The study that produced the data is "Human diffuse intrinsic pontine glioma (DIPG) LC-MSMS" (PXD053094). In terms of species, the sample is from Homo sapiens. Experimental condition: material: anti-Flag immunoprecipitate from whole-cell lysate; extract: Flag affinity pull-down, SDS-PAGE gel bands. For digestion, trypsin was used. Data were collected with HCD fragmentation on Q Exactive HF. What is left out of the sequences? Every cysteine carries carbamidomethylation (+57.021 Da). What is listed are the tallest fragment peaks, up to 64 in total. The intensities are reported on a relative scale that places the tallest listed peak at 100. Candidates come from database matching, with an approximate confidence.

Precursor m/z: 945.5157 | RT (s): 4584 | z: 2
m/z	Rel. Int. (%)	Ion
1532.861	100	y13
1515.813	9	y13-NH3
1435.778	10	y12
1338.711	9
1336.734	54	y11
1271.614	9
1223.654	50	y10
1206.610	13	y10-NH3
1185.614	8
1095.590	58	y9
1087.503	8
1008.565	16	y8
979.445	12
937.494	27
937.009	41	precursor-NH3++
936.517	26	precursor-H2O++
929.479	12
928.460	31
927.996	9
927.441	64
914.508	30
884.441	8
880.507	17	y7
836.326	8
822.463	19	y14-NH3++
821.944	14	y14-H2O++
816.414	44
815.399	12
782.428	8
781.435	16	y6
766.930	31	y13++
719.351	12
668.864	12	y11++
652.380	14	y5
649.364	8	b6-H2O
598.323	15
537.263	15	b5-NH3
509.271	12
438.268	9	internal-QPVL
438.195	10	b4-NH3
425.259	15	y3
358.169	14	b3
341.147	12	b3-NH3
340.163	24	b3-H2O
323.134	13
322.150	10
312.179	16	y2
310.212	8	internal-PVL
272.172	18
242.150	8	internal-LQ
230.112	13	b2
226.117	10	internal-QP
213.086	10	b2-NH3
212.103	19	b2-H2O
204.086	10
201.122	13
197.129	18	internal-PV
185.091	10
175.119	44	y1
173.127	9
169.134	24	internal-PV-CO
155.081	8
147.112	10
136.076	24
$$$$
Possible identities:
* QTQPVLQSQVENLLHR: 99%
Modifications: none
Monoisotopic mass: 1889.0119 Da
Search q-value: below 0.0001
Protein: Germinal-center associated nuclear protein (MCM3AP, O60318)
Location: 1701-1716
Observed mass: 1889.017 Da
Residues whose order the peaks leave open: Q1-T2, N12-L13